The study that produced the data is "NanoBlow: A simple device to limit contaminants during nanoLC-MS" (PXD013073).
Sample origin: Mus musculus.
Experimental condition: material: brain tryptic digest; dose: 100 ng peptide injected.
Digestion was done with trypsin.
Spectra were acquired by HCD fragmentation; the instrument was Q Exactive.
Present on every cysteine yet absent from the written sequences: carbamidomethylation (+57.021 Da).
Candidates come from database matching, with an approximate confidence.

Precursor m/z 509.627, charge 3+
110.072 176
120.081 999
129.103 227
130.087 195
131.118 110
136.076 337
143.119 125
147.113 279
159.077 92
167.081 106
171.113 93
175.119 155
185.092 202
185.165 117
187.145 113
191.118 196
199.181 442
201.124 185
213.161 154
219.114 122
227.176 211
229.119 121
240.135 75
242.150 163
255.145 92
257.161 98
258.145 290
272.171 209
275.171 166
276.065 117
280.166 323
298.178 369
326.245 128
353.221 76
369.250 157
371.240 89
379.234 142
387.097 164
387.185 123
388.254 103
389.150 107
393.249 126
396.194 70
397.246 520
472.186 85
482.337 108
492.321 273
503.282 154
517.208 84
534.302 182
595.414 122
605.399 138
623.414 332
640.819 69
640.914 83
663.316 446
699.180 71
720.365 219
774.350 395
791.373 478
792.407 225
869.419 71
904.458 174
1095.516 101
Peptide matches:
#1 PSIVLLLQCDIQK: 99%
Molecular formula: C68H119N17O20S | Matched intensity: 63% | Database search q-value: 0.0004 | Source protein: Visinin-like protein 1 (Vsnl1, P62761) | Protein positions: 179-191 | Taxon: Mus musculus | Neutral mass: 1525.859 Da | Cleavage: one end was not made by the enzyme
Fragment annotation: y1-H2O 129.103, y1-NH3 130.087, y1 147.113, b2-H2O 167.081, b2 185.092, internal-IV-CO 185.165, internal-LL-CO 199.181, internal-SI 201.124, internal-IV 213.161, internal-LL 227.176, internal-DI 229.119, internal-LQ 242.150, y2-H2O 257.161, y2-NH3 258.145, y2 275.171, internal-CD 276.065, b3-H2O 280.166, b3 298.178, internal-IVL 326.245, a4 369.250, b4-H2O 379.234, y6-H2O++ 387.185, y3 388.254, internal-CDI 389.150, y6++ 396.194, b4 397.246, b5-H2O 492.321, y4 503.282, internal-LQCD 517.208, a6 595.414, b6-H2O 605.399, b6 623.414, y5 663.316, y6-NH3 774.350, y6 791.373, y7 904.458